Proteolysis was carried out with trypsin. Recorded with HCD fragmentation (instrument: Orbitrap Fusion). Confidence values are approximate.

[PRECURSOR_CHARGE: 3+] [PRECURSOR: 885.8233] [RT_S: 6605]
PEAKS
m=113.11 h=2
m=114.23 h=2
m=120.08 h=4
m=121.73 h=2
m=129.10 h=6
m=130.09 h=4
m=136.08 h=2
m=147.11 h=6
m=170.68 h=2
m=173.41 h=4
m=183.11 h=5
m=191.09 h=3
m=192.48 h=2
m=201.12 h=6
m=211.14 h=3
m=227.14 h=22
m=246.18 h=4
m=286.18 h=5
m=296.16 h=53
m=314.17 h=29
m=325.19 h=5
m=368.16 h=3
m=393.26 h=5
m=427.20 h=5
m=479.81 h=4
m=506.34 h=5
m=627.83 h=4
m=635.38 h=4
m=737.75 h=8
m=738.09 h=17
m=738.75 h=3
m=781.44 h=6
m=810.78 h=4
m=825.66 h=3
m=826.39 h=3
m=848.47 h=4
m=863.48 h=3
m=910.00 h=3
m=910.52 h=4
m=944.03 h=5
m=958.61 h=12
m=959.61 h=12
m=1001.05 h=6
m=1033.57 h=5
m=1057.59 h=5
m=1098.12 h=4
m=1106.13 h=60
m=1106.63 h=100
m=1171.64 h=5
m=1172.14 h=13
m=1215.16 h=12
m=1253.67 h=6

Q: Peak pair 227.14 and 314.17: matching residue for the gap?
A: Observed 87.03, residue mass 87.03, matched to serine (S).

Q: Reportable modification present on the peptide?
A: Yes, the peptide bears acetylation on the N-terminus.

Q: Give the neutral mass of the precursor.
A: Neutral mass = 3 × (m/z − 1.00728) = 2654.448 Da.

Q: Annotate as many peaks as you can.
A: [(1106.63, "y19(2+) iso1"), (1106.13, "y19(2+)"), (296.16, "b3-18"), (314.17, "b3"), (227.14, "b2"), (1215.16, "y21(2+)"), (959.61, "y8 iso1"), (958.61, "y8"), (1001.05, "y17(2+)"), (201.12, "LS internal"), (147.11, "y1"), (129.10, "y1-18"), (944.03, "y16(2+)"), (325.19, "PLN internal"), (506.34, "y4"), (1057.59, "y18(2+)"), (393.26, "y3"), (286.18, "a3"), (427.20, "b4-18"), (1171.64, "y20(2+)"), (183.11, "LS-18 internal"), (120.08, "imm(F)"), (246.18, "y2"), (635.38, "y5"), (130.09, "y1-17"), (479.81, "y8(2+)"), (211.14, "PL internal")]

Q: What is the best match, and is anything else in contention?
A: (+42.01)-ALSMPLNGLKEEDKEPLIELFVK
Confidence: firm

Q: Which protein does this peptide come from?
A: Chloride intracellular channel protein 4 (CLIC4, Q9Y696), residues 2 to 24.